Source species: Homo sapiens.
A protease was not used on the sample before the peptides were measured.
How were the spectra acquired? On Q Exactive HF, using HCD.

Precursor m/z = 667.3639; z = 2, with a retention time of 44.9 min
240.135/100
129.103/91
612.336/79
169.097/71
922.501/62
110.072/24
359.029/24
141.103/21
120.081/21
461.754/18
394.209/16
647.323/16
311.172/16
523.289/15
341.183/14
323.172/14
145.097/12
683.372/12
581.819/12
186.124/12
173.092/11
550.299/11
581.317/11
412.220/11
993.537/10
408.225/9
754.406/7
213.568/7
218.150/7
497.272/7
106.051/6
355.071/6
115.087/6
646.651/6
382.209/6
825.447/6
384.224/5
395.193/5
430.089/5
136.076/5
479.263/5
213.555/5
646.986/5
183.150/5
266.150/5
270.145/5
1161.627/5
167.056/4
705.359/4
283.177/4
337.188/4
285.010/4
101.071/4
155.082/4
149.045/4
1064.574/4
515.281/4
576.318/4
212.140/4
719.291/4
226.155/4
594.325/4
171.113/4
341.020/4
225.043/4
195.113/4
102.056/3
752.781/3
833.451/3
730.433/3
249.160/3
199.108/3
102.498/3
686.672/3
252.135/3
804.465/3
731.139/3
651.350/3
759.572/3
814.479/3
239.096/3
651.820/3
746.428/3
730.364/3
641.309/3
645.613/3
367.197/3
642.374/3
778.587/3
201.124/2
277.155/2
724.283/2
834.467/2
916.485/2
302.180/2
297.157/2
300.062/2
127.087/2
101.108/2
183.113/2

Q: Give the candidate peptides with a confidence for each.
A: TAPAAPAAAPPAEKA (0.99)

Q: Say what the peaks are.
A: 240.135 (int APA); 612.336 (y6); 922.501 (y10); 461.754 (y10^2); 394.209 (b5-H2O); 311.172 (int APAA); 523.289 (int PPAEK); 341.183 (b4); 323.172 (b4-H2O); 145.097 (a2); 683.372 (y7); 581.819 (y13^2 M+1); 173.092 (b2); 581.317 (y13^2); 412.220 (b5); 993.537 (y11); 408.225 (int PAAPA); 754.406 (y8); 218.150 (y2); 497.272 (y11^2); 825.447 (y9); 384.224 (a5); 395.193 (int PPAE); 479.263 (int PAAPAA); 266.150 (int APP); 270.145 (b3); 1161.627 (y13); 337.188 (int PAAP); 155.082 (b2-H2O); 1064.574 (y12); 515.281 (y5); 594.325 (y6-H2O); 102.056 (imm E); 252.135 (b3-H2O); 651.350 (b8); 201.124 (y2-NH3); 916.485 (b11); 101.108 (imm K)

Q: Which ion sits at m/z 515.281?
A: m/z 515.281 corresponds to y5, i.e. the last 5 residues (PAEKA), charge 1+.

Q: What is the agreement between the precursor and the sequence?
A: We calculate m/z 667.3592, so the error is +7.1 ppm.

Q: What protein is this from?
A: Histone H1.2 (H1-2, P16403), residues 4 to 18.

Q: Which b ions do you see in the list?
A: b2, b3, b4, b5, b8 and b11.